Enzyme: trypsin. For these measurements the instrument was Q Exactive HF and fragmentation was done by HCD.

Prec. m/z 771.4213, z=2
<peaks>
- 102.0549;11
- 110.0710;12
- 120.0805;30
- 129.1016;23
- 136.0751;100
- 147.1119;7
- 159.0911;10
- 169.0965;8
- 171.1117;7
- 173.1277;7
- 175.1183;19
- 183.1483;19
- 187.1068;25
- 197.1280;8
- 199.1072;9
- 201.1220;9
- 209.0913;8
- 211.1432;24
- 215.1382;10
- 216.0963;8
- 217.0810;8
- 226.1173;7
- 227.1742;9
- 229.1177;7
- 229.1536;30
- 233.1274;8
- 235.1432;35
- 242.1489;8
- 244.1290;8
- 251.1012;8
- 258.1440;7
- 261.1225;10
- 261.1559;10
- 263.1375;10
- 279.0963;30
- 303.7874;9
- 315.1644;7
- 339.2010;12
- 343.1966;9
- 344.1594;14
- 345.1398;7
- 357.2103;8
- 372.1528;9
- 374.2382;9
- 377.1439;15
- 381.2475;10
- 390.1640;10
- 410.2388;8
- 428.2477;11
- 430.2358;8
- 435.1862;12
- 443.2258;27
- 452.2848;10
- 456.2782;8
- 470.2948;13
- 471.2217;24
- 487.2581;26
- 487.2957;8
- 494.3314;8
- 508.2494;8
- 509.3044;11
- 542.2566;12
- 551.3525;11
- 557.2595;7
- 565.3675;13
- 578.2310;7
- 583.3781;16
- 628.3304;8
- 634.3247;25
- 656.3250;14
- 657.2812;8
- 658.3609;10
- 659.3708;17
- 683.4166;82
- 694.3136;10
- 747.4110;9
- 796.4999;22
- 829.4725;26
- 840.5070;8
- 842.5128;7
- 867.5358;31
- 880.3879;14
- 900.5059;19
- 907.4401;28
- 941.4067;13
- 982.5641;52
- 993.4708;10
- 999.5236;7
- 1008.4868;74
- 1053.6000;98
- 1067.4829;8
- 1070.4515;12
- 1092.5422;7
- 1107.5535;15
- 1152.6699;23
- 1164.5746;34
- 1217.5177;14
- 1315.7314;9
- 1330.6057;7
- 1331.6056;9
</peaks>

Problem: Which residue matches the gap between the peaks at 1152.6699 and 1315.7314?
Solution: Peak-to-peak difference 163.0615; matches tyrosine (Y), residue mass 163.0633.

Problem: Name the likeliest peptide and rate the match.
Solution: EPYVADALPVIAQR
Match confidence: 99%

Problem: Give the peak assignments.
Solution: 102.0549 -> a1; 136.0751 -> Y immonium; 175.1183 -> y1; 199.1072 -> a2; 209.0913 -> b2-H2O; 372.1528 -> b3-H2O; 381.2475 -> internal ALPV; 390.1640 -> b3; 471.2217 -> b4-H2O; 487.2957 -> y4; 509.3044 -> internal PVIAQ; 542.2566 -> b5-H2O; 657.2812 -> b6-H2O; 683.4166 -> y6; 796.4999 -> y7; 867.5358 -> y8; 982.5641 -> y9; 1053.6000 -> y10; 1152.6699 -> y11; 1315.7314 -> y12